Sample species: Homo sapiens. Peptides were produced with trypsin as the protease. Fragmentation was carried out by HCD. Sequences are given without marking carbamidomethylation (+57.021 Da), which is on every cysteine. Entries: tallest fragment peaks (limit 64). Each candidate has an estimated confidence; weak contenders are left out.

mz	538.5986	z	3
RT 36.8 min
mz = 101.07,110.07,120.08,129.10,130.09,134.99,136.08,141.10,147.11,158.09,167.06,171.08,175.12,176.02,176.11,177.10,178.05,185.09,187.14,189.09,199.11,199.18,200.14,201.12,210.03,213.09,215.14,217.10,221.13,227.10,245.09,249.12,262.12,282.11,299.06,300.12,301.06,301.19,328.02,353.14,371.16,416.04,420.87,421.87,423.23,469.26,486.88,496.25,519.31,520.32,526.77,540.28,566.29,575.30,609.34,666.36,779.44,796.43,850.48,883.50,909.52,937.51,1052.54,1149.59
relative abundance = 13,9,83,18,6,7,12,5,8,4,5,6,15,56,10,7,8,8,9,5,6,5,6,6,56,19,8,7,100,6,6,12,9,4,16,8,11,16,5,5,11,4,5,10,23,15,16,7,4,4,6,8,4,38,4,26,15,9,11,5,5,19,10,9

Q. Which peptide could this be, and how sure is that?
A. TFTDPDSAIKDTFR
Estimated confidence: confident, 99%
Not ruled out: none

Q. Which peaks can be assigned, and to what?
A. 221.13: a2, 120.08: imm(F), 575.30: y10++, 666.36: y5, 423.23: y3, 213.09: int(DP), 937.51: y8, 175.12: y1, 469.26: y8++, 779.44: y6, 249.12: b2, 850.48: y7, 371.16: int(PDSA), 1052.54: y9, 1149.59: y10, 300.12: int(PDS), 185.09: int(DP-CO), 526.77: y9++, 158.09: y1-NH3, 566.29: y10-H2O++, 282.11: int(PDS-H2O)

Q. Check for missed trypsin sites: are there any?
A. 1, after K10.

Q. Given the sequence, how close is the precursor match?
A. The error is +0.4 ppm, given a calculated m/z of 538.5984.

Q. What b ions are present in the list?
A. b2.

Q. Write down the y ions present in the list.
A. y1, y3, y5, y6, y7, y8, y9 and y10.